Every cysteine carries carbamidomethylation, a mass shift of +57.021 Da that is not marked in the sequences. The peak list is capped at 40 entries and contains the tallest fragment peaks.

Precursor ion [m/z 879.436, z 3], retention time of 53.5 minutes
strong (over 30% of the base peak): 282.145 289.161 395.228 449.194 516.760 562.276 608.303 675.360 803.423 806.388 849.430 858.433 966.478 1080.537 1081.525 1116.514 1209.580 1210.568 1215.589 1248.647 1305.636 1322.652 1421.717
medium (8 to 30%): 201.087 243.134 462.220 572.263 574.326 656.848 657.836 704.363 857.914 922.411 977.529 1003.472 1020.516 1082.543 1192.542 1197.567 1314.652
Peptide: SGGQELTSELNVVLENYQLLCNR
Est. probability: 0.99
Modified residues: only the fixed ones
Molecular formula: C111H182N32O40S
Cleavages seen: 12 of 22
Protein: Utrophin (UTRN, P46939)
Location: 1198-1220
Protein's organism: Homo sapiens
Observed mass: 2635.286 Da
Residues the ladder does not order: S1-L6, T7-N11, N22-R23
Fragment matches:
289.161	y2
449.194	y3
562.276	y4
675.360	y5
803.423	y6
966.478	y7
1080.537	y8
1209.580	y9
1322.652	y10
1421.717	y11
572.263	b6
1116.514	b11
1215.589	b12
1314.652	b13
1192.542	y9-NH3
1305.636	y10-NH3
1197.567	b12-H2O
243.134	EL internal

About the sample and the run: Source organism: Homo sapiens. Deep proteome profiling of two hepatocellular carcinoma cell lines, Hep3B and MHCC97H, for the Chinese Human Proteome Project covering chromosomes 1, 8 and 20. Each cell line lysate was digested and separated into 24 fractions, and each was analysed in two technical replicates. The sample: run type: fraction series; strain: Hep3B; material: cells; health: hepatocellular carcinoma; method: Q Exactive, data-dependent LC-MS/MS; fraction: fraction 11. The fragmentation method was HCD.